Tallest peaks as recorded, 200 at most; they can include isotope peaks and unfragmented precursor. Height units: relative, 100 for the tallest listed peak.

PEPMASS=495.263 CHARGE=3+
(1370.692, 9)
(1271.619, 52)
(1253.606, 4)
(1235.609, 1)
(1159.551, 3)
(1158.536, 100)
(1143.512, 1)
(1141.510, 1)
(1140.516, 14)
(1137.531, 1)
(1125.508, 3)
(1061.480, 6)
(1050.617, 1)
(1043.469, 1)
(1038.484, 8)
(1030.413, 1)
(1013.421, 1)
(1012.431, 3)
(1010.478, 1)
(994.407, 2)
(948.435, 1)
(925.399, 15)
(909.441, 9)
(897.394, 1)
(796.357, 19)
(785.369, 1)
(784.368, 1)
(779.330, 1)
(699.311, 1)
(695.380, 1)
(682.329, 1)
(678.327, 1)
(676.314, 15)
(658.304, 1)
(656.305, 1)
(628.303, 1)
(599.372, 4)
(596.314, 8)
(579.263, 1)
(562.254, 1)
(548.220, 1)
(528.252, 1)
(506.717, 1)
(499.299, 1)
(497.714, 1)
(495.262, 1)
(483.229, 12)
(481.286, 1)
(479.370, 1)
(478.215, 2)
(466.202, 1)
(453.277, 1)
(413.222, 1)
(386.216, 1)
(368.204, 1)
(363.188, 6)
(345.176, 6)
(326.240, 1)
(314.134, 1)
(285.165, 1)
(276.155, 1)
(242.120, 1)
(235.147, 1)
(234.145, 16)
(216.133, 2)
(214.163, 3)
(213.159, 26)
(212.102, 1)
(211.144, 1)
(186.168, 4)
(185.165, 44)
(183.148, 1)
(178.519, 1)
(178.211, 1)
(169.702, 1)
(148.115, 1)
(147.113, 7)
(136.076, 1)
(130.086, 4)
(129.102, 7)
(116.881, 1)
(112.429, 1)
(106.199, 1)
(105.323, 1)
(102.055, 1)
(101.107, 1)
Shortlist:
#1 LVIPNRDPTDESK 99%
Elemental formula: C63H106N18O23
Monoisotopic mass: 1482.7678 Da
Share of listed intensity explained: 77%
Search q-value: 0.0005
Measured neutral mass: 1482.767 Da
Order not fixed by the main ion series: N5-D7
Identified fragments:
101.107  K immonium
102.055  E immonium
129.102  y1-H2O
130.086  y1-NH3
147.113  y1
148.115  y1 M+1
183.148  internal IP-CO
185.165  a2
186.168  a2 M+1
211.144  internal IP
212.102  internal PN
213.159  b2
214.163  b2 M+1
216.133  y2-H2O
234.145  y2
235.147  y2 M+1
314.134  internal DPT
326.240  b3
345.176  y3-H2O
363.188  y3
368.204  internal PNR
478.215  y4
481.286  internal IPNR
483.229  internal PNRD
495.262  parent+++
579.263  y5
658.304  y6-H2O
676.314  y6
1043.469  y9-H2O
1061.480  y9
1140.516  y10-H2O
1141.510  y10-H2O M+1
1158.536  y10
1253.606  y11-H2O
1271.619  y11
1370.692  y12

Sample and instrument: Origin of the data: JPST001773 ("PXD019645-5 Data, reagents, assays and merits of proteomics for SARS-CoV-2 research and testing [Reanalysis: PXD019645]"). Deep-scale proteomes of cell line models used in SARS-CoV-2 research (Calu-3, Caco-2, ACE2-transfected A549, Vero E6) and proteome changes upon viral infection of Vero E6 cells, reanalysed here. Cleaved with trypsin. Acquisition instrument: Orbitrap Fusion Lumos.